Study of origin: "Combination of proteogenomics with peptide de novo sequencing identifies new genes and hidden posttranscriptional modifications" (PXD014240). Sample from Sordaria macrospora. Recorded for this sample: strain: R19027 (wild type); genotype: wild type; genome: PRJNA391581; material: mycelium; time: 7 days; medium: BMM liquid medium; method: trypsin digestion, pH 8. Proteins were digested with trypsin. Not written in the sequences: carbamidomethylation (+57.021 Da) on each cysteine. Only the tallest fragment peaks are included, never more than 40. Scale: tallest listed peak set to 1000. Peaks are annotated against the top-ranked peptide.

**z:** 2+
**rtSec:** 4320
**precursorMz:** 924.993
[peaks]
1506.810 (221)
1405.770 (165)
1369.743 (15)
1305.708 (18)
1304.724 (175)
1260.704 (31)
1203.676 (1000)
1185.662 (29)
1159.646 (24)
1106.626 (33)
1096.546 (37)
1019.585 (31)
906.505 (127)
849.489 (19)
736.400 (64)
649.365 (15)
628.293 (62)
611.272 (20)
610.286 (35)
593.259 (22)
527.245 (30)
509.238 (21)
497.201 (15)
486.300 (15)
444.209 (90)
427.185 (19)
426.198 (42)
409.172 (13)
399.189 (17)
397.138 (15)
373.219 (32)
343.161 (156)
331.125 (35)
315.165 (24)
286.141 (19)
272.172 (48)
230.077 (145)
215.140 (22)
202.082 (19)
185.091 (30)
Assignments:
272.172: y2 +PR
373.219: y3 +T
486.300: y4 +L
649.365: y5 +Y
736.400: y6 +S
849.489: y7 +I
906.505: y8 +G
1019.585: y9 +L
1106.626: y10 +S
1203.676: y11 +P
1304.724: y12 +T
1405.770: y13 +T
1506.810: y14 +T
230.077: b2 +ND
343.161: b3 +I
444.209: b4 +T
1185.662: y11-H2O
426.198: b4-H2O
427.185: b4-NH3
527.245: b5-H2O
628.293: b6-H2O
1096.546: b11-NH3
202.082: a2
315.165: a3
185.091: PS internal
215.140: IT internal
286.141: TPS internal
ID: NDITTTPSLGISYLTPR
Probability correct: 99%
Alternatives: none
Modified residues: none | Elemental formula: C81H133N21O28 | Explained intensity: 91% | Cleavages seen: 14 of 16 | Source protein: Uncharacterized protein (SMACR_02523, A0A8S8ZLI7) | Position in protein: 446-462 | Protein's organism: Sordaria macrospora